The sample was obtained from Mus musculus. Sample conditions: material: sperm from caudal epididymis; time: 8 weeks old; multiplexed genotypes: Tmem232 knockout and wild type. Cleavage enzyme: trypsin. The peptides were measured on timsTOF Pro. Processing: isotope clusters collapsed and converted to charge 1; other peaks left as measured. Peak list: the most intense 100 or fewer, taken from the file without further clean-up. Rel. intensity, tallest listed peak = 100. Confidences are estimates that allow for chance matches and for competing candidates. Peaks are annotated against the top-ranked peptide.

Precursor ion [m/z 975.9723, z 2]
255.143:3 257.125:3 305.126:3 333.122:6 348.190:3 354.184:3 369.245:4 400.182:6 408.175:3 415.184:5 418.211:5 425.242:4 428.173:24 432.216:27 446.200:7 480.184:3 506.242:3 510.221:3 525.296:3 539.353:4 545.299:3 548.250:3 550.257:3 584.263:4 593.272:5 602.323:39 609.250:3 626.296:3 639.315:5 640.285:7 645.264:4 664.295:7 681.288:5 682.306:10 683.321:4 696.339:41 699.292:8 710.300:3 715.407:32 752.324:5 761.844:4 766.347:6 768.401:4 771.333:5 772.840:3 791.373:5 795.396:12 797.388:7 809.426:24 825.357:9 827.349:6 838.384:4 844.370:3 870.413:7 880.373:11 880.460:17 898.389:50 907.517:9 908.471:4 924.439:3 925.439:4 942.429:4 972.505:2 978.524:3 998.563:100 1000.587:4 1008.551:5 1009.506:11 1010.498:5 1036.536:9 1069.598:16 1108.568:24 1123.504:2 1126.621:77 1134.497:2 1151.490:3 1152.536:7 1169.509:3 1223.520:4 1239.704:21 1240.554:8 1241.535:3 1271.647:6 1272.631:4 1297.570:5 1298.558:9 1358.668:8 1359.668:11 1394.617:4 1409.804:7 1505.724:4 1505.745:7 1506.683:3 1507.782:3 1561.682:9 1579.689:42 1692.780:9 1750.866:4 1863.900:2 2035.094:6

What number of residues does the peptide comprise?
The peptide is 17 residues long.

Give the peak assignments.
305.126: a3+
333.122: b3+
348.190: internal IFS
418.211: a4+
432.216: y8-NH3++
446.200: b4+
506.242: internal NMIF
593.272: b5+
639.315: y5+
696.339: y6+
809.426: y7+
825.357: b7-H2O+
880.460: y8+
924.439: b8-H2O+
942.429: b8+
1009.506: y9+
1108.568: y10+
1271.647: y11+
1358.668: y12+
1359.668: y12+ 13C
1505.745: y13+
1863.900: y16+

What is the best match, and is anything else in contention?
SNMIFSYVEAIGTPEHR [0.99]

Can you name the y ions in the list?
y5, y6, y7, y8, y9, y10, y11, y12, y13 and y16.